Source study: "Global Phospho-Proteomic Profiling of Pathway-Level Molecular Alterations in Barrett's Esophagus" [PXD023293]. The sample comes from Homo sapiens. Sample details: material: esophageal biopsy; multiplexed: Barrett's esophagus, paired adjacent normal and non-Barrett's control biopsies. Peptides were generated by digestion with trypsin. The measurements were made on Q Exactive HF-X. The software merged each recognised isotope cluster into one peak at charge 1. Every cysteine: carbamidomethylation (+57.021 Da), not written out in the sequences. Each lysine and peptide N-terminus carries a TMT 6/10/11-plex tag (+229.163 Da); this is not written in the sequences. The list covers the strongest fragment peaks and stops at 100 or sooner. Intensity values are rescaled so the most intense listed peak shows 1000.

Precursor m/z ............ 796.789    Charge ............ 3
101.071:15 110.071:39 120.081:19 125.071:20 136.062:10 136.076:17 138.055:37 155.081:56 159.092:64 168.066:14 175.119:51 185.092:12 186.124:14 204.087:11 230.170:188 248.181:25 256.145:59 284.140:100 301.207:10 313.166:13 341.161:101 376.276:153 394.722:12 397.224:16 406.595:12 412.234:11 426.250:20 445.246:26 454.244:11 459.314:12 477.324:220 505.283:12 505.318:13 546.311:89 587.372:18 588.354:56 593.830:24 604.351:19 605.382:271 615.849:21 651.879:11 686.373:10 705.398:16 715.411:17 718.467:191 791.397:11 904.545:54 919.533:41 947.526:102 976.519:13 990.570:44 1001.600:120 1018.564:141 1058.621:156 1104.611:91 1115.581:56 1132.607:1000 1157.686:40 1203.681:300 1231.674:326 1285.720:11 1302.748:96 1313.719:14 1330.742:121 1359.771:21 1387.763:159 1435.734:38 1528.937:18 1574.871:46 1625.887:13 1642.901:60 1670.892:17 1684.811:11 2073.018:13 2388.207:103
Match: RQFASQANVVGPWIQTK (confident, 99%)
Modifications: only the fixed ones | Elemental formula: C103[13C]8H176N28[15N]2O28 | Matched intensity: 84% | Bond coverage: 11 of 16 | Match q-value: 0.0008 | Species: Homo sapiens | Order not shown by the fragments: R1-Q6
Peak assignments:
376.276,y1+
477.324,y2+
605.382,y3+
718.467,y4+
904.545,y5+
1001.600,y6+
1058.621,y7+
1157.686,y8+
947.526,b6+
1018.564,b7+
1132.607,b8+
1231.674,b9+
1330.742,b10+
1387.763,b11+
1670.892,b13+
459.314,y2-H2O+
587.372,y3-H2O+
588.354,y3-NH3+
715.411,b4-NH3+
1115.581,b8-NH3+
1313.719,b10-NH3+
919.533,a6+
990.570,a7+
1104.611,a8+
1203.681,a9+
1302.748,a10+
1359.771,a11+
1642.901,a13+
155.081,internal GP
256.145,internal PW-CO
284.140,internal PW
341.161,internal GPW
397.224,internal PWI
454.244,internal GPWI
101.071,immonium Q
120.081,immonium F
159.092,immonium W
230.170,cleaved tag